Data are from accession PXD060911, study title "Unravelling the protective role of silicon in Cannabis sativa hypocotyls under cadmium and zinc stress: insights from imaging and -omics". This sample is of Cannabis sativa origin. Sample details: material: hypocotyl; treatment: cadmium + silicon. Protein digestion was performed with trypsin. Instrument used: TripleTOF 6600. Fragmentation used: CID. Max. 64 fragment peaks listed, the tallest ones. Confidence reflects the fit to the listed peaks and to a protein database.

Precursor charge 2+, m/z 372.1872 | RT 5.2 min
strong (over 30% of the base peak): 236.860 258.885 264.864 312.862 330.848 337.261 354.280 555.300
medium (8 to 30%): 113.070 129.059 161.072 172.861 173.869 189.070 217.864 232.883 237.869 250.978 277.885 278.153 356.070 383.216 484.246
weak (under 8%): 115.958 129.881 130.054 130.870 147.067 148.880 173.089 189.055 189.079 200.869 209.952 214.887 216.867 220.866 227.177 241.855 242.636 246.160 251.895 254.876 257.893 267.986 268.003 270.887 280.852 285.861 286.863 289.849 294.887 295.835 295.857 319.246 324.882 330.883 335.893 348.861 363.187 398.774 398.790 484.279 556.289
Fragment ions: y2 at 246.160, y3 at 383.216, y4++ at 242.636, y5 at 555.300, y5++ at 278.153, b2 at 189.070, a2 at 161.072
Peptide call: GMATHAR
Reliability: 0.80
Observed mass: 742.360 Da